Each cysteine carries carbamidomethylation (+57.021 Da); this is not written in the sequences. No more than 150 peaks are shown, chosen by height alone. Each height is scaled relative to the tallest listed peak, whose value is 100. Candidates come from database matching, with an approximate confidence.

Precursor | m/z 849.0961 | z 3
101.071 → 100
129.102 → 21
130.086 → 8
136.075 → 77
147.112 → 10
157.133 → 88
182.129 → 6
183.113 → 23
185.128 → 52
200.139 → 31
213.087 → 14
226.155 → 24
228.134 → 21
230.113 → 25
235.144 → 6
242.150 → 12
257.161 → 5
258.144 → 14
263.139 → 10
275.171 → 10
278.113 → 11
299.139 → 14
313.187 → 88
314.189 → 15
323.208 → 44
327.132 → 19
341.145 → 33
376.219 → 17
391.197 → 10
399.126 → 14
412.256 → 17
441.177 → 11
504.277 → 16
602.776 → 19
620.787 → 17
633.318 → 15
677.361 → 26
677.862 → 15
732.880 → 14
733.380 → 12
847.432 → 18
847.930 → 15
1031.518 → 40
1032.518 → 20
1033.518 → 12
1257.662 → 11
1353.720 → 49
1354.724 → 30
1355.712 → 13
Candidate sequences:
#1 AIQVYYNPDQPPKPGMIEGATQK - very strong
Mods: none
Molecular formula: C114H177N29O35S
Monoisotopic mass: 2544.2683 Da
Precursor error: -0.7 ppm
Cleavages seen: 11 of 22
Protein match: Fibrinogen gamma chain (Fgg, P02680)
Taxon: Rattus norvegicus
Stretches of unproven order: A1-I2, Y5-N7, P8-Q10, P11-K13, P14-I17, G19-A20
What each peak is:
- 101.071: immonium Q
- 129.102: y1-18
- 130.086: y1-17
- 136.075: immonium Y
- 147.112: y1
- 157.133: a2
- 185.128: b2
- 200.139: int(QV-28)
- 213.087: int(PD)
- 226.155: int(PK)
- 228.134: int(QV)
- 230.113: int(TQ)
- 235.144: int(VY-28)
- 242.150: int(IQ)
- 257.161: y2-18
- 258.144: y2-17
- 263.139: int(VY)
- 275.171: y2
- 278.113: int(YN)
- 299.139: int(YY-28)
- 313.187: b3
- 314.189: b3 13C
- 323.208: int(PPK)
- 327.132: int(YY)
- 341.145: int(PDQ)
- 376.219: y3
- 391.197: int(QVY)
- 412.256: b4
- 441.177: int(YYN)
- 504.277: y5
- 633.318: y6
- 677.361: y13^2
- 677.862: y13^2 13C
- 732.880: y14-17^2
- 733.380: y14-17^2 13C
- 847.432: y16^2
- 847.930: y16^2 13C
- 1031.518: y10
- 1032.518: y10 13C
- 1033.518: y10 13C2
- 1353.720: y13
- 1354.724: y13 13C

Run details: Sample from Rattus norvegicus. Proteins were cut into peptides with trypsin.